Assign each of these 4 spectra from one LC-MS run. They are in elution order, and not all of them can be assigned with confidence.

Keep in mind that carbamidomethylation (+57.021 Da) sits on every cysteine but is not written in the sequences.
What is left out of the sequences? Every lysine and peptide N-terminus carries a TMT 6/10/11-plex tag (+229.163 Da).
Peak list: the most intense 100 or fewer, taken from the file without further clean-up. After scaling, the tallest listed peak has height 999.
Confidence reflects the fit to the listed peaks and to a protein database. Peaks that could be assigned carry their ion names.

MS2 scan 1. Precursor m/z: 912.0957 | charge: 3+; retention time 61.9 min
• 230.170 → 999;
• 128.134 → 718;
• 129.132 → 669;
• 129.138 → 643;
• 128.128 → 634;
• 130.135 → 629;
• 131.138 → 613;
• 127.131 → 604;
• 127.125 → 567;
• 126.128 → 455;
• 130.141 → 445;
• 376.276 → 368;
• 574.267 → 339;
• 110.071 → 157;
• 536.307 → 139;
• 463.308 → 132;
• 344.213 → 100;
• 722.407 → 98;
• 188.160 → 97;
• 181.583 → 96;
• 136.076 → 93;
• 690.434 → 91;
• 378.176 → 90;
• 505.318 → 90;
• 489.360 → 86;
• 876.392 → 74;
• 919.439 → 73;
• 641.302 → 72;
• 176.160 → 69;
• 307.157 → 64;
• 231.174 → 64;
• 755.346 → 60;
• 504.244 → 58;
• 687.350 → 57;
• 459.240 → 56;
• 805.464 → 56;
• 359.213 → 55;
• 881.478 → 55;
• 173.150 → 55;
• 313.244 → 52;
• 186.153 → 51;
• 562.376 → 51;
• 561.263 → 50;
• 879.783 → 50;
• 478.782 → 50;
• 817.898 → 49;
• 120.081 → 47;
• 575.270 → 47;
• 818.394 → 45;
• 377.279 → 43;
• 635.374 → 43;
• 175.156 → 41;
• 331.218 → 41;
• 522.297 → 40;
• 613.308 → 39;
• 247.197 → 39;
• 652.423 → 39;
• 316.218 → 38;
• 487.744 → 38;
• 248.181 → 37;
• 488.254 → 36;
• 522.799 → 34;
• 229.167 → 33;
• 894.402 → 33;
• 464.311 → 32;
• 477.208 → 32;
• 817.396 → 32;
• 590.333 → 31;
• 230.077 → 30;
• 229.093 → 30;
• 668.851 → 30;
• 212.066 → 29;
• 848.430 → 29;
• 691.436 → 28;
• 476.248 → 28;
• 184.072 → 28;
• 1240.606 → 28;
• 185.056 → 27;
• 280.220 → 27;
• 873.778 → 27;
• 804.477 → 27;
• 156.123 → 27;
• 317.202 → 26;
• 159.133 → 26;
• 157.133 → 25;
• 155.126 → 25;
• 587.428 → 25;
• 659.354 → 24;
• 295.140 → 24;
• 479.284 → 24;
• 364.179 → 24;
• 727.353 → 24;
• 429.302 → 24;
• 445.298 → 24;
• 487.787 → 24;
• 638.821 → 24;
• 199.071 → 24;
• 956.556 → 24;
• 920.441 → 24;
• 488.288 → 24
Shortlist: no reliable match

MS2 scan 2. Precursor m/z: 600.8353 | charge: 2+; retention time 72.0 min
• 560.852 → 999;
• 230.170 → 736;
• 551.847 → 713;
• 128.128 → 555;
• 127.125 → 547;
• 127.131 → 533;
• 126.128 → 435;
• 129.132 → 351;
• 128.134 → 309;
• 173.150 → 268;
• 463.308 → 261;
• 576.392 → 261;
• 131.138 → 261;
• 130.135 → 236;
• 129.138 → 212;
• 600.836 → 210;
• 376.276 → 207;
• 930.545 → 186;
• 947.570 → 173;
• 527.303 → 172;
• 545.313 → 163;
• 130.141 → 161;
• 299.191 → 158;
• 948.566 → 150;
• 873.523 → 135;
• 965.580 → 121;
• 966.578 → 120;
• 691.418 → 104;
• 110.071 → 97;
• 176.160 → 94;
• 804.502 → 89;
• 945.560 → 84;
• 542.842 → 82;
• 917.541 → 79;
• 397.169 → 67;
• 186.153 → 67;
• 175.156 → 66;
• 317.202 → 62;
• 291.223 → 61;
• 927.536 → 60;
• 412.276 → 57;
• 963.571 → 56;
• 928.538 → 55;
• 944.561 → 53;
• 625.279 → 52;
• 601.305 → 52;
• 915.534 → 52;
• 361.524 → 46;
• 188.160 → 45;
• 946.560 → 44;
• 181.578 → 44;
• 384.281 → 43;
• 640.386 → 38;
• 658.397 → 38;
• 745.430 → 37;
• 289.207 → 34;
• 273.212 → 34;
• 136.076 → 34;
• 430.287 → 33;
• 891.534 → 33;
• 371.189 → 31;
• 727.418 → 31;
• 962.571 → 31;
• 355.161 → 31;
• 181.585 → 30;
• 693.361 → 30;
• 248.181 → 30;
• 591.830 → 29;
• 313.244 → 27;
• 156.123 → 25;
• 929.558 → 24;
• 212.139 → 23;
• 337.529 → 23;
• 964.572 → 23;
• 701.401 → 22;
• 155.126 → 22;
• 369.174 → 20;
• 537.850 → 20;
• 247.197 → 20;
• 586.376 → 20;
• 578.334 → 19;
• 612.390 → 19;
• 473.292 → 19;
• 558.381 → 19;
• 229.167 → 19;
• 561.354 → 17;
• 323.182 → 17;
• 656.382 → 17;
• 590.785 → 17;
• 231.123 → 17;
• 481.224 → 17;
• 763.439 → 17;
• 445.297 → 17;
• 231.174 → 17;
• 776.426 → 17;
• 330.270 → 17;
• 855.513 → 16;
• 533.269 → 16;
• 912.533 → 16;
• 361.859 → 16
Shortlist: unknown

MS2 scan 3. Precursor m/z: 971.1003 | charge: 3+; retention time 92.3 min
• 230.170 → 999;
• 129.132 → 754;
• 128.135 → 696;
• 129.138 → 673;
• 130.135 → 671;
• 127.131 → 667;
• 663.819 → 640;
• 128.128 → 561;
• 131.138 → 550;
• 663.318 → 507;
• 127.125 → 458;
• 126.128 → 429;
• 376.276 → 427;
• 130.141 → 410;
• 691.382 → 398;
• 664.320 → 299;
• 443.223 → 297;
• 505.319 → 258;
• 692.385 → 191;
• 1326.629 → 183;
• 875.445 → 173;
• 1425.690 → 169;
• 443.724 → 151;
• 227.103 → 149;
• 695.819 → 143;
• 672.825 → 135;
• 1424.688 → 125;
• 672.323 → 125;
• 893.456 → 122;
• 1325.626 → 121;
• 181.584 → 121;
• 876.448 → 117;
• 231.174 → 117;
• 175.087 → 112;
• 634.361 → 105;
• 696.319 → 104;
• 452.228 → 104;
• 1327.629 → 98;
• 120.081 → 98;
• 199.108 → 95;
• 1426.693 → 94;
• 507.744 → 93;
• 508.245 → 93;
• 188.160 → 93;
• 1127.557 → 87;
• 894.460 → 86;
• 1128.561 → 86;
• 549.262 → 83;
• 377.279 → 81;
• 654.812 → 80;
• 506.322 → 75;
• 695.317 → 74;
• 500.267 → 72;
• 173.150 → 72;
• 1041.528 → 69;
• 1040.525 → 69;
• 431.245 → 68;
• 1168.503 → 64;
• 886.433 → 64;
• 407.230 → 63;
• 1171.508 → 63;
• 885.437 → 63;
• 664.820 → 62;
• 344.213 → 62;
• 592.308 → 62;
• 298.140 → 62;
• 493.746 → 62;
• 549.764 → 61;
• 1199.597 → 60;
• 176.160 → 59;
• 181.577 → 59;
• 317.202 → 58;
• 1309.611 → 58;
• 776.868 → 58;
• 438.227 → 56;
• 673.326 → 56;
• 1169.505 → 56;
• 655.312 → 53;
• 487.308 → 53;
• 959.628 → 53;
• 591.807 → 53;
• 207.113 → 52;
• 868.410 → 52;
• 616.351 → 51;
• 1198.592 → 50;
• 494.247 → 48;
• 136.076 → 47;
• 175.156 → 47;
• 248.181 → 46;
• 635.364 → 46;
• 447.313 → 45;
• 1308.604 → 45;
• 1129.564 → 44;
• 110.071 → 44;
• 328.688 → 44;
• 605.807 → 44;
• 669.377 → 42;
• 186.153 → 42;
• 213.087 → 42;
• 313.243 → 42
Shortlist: unknown

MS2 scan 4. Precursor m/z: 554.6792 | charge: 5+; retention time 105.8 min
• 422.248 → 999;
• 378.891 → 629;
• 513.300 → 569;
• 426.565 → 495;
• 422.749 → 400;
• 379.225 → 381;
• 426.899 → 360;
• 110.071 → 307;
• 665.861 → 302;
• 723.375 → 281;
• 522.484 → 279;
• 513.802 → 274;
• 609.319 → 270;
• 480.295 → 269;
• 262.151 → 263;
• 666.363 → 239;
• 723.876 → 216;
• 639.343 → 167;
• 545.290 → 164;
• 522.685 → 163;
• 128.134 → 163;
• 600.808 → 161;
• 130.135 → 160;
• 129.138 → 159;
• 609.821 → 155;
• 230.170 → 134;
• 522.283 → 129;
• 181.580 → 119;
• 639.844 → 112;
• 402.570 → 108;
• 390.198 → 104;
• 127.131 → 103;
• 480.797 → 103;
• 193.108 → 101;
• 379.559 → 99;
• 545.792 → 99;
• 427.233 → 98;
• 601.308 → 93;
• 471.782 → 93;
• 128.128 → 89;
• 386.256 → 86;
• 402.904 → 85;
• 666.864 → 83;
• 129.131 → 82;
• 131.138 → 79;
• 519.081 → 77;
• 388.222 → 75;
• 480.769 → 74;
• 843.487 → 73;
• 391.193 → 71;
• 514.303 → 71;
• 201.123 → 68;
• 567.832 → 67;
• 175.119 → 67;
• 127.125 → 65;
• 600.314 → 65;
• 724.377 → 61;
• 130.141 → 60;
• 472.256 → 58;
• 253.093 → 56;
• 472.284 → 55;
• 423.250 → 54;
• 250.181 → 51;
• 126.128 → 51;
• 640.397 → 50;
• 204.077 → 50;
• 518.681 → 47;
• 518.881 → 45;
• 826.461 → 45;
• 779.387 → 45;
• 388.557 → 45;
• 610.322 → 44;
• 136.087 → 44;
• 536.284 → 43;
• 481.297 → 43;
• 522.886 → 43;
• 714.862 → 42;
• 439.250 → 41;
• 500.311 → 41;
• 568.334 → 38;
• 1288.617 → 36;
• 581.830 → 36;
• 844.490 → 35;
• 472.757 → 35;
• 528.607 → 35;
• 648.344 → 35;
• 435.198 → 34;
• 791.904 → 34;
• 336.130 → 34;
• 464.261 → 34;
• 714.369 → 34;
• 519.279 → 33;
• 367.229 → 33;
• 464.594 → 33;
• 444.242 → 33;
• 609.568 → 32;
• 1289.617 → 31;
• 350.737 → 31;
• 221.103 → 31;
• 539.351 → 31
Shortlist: not identified

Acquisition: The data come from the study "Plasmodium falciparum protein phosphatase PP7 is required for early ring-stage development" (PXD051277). In terms of species, the sample is from Plasmodium falciparum 3D7. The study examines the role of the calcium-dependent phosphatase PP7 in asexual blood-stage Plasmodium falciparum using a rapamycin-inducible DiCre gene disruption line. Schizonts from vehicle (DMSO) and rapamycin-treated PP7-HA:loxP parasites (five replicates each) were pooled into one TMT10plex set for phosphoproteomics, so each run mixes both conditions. Experimental condition: strain: 3D7 DiCre PP7-HA:loxP; material: schizonts (saponin-lysed parasite pellet); medium: RPMI 1640 with Albumax II in human erythrocytes; extract: SMOAC phosphopeptide enrichment, basic reversed-phase fractionation; tmt channels: vehicle (DMSO) vs rapamycin-induced PP7 disruption, 5 each; fraction: fraction 4. Protein cleavage by trypsin. Spectra were recorded on Orbitrap Eclipse using HCD fragmentation.